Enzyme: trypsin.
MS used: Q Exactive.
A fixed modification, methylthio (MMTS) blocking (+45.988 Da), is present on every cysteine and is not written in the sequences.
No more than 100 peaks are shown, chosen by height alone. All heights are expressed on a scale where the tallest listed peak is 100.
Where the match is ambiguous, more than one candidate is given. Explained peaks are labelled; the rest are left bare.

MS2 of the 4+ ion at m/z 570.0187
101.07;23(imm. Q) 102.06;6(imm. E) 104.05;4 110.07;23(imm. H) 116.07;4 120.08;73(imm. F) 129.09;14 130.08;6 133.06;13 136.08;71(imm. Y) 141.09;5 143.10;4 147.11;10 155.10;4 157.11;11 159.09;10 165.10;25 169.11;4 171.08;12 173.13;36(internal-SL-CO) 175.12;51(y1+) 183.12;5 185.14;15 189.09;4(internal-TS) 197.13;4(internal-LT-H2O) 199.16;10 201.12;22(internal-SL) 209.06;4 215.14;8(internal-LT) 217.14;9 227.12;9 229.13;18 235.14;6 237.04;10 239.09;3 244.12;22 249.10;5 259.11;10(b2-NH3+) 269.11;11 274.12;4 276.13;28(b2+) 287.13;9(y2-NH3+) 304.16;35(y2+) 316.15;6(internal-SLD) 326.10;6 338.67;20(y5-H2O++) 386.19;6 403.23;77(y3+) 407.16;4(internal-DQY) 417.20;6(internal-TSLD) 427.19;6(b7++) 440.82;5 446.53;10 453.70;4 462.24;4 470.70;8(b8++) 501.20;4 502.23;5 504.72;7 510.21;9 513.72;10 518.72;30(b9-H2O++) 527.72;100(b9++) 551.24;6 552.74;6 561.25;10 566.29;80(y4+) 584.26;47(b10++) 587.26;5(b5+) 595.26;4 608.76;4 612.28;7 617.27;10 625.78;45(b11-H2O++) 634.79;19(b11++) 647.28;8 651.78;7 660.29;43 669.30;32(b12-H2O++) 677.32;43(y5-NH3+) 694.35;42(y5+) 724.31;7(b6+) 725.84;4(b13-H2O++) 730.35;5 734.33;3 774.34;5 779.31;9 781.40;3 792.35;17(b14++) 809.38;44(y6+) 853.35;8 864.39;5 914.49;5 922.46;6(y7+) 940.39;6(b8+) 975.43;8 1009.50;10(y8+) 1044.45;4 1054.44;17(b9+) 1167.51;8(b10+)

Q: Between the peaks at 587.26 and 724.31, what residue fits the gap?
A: The two peaks differ by 137.05; this matches histidine (H), residue mass 137.06.

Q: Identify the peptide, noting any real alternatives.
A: FQSSHHESNLTSLDQYVER
Confidence: 99%

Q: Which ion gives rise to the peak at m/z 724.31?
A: That's b6+ at m/z 724.31, in other words the first 6 residues (FQSSHH), charge 1+.

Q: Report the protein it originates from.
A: Endoplasmin (HSP90B1, P08110), residues 511 to 529 (shared; other genes: 2).